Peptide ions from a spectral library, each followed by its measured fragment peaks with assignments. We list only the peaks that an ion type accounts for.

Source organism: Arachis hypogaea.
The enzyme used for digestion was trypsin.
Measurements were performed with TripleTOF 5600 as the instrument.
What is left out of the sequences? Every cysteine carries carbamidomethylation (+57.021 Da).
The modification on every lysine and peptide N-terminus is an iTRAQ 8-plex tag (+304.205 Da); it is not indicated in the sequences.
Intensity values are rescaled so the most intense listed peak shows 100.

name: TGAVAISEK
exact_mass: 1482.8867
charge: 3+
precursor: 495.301
masses: [534.318,633.394,451.318,704.436,667.387,463.280,580.364,506.332,305.211,817.513,780.477,157.133,562.339,851.522,201.122,185.126,406.253,649.372,886.530,516.314,445.268,615.383,334.196]
heights: [100,77,69,60,46,32,23,20,11,11,10,9,9,8,6,5,5,5,5,4,4,4,3]
ion: ["b3","b4","y1","b5","y3","b2","y2","a3","intact tag","b6","y4","int AI-CO","y2-H2O","y5","int IS","int AI","b1","y3-H2O","b7-H2O","b3-H2O","b2-H2O","b4-H2O","y3^2"]
Certainty: very strong, 99%

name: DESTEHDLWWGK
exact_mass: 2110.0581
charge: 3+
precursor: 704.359
masses: [1118.489,866.404,110.071,508.341,420.235,159.095,549.277,694.431,451.316,1231.571,1003.460,719.344,618.301,1417.677,737.369,848.402,636.315,880.495,976.543,1100.499,521.279,608.317,1108.615,382.133]
heights: [100,53,52,39,28,25,24,19,18,17,16,13,8,6,6,6,6,5,5,5,4,4,4,4]
ion: ["b7","b5","H immonium","y2","b1","W immonium","b2","y3","y1","b8","b6","b4-H2O","b3-H2O","b9","b4","b5-H2O","b3","y4","y5-NH3","b7-H2O","a2","a3","y6","int EHD"]
Certainty: very strong, 99%

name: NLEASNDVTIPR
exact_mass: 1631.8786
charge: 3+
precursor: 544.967
masses: [419.256,486.305,532.338,585.374,272.173,661.390,255.147,700.404,504.346,175.119,814.455,972.516,901.468,732.410,317.110,1048.510,102.055,305.212,202.083,230.079,955.493,391.255,298.141,633.396,243.136,158.093,187.145,644.348,201.124,797.413,316.149,215.142,884.440,801.431,704.422,1030.508]
heights: [100,73,49,39,35,31,27,21,17,15,15,14,12,12,9,9,9,7,7,6,6,5,4,4,4,4,4,4,4,3,3,3,3,3,2,2]
ion: ["b1","y4","b2","y5","y2","b3","y2-NH3","y6","a2","y1","y7","y9","y8","b4","int SND","b7","E immonium","intact tag","int SN","int ND","y9-NH3","a1","int DVT-H2O","a3","int LE","y1-NH3","int TI-CO","b3-NH3","int VT","y7-NH3","int DVT","int TI","y8-NH3","b5-H2O","a4","b7-H2O"]
Certainty: very strong, 99%

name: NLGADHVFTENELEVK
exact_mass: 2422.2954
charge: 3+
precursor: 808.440
masses: [775.415,912.482,110.070,451.316,884.482,419.256,1011.555,1614.790,550.396,792.508,679.426,532.333,621.330,660.392,1259.664,758.407,1265.693,579.820,743.360,452.279,816.394]
heights: [100,98,94,75,47,45,38,28,26,24,23,22,22,21,18,17,16,13,11,10,10]
ion: ["b5","b6","H immonium","y1","a6","b1","b7","b12-NH3","y2","y4","y3","b2","b9-H2O^2","b4","b9","b5-NH3","y8","b8^2","b11-NH3^2","y5-H2O^2","b12^2"]
Certainty: very strong, 99%